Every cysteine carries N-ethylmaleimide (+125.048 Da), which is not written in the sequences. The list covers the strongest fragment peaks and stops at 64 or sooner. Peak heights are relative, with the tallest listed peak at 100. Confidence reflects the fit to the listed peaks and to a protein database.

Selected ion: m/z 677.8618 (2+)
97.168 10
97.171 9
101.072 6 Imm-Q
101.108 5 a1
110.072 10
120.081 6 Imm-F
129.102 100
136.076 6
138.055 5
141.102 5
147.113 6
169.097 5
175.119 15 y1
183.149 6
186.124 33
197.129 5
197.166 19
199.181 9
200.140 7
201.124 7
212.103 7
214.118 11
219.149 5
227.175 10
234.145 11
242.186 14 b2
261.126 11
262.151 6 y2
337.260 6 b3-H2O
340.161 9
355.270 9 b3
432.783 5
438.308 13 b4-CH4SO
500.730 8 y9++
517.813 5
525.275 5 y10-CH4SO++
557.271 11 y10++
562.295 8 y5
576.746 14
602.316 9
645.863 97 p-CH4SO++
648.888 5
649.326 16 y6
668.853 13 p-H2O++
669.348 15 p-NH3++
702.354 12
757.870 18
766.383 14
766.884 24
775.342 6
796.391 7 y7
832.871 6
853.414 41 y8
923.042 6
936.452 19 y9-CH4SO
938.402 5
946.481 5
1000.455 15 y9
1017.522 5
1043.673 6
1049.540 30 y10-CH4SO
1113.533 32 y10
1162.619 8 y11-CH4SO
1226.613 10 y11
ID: KILM(+15.99)GFSTQASR
Conf.: 0.99
Modifications: oxidation on M4 | Calculated monoisotopic mass: 1353.7075 Da | Intensity explained: 48% | Protein match: Drosophila dodeca-satellite protein 1 (Dp1, Q9U982) | Protein positions: 160-171 | Protein's organism: Drosophila melanogaster | Precursor neutral mass: 1353.709 Da | Order taken from the database: T8-A10

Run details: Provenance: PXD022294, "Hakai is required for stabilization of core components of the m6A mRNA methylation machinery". Taxonomy: Drosophila melanogaster. Sample conditions: strain: S2R+; material: cells; genotype: control knockdown (lacZ dsRNA). For digestion, trypsin was used. Fragment spectra were generated by HCD and measured on Q Exactive Plus.